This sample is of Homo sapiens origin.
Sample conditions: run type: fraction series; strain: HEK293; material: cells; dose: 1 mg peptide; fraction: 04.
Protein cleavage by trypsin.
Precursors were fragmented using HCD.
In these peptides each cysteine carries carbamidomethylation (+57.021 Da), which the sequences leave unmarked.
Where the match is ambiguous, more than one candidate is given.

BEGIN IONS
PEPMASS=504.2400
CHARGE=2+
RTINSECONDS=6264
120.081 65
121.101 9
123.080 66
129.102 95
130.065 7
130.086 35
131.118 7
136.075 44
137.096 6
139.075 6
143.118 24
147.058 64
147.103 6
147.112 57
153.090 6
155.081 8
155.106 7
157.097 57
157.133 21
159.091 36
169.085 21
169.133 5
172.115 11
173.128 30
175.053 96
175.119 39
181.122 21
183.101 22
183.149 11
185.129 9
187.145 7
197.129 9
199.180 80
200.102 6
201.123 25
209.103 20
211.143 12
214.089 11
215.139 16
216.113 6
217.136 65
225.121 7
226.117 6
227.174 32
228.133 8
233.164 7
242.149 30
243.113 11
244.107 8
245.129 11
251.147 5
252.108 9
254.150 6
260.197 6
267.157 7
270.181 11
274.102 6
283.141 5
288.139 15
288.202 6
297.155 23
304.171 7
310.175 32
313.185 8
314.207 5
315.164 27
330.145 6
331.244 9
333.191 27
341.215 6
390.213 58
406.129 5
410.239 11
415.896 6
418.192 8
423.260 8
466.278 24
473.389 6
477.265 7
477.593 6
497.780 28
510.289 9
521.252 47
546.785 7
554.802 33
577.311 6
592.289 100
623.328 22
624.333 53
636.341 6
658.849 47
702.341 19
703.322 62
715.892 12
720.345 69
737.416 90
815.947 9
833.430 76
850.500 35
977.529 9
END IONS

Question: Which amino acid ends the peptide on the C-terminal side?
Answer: K, that is, lysine.

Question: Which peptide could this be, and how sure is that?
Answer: [Carbamyl]-MLQAMGWK
Estimated probability: 99%

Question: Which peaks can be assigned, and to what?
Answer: 147.112 y1+, 333.191 y2+, 390.213 y3+, 521.252 y4+, 592.289 y5+, 720.345 y6+, 833.430 y7+, 175.053 b1+, 288.139 b2+, 129.102 y1-H2O+, 130.086 y1-NH3+, 703.322 y6-NH3+, 147.058 a1+, 313.185 internal LQA, 159.091 imm(W)

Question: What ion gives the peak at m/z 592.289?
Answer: The peak at m/z 592.289 is assigned to y5+, which represents the last 5 residues (AMGWK), charge 1+.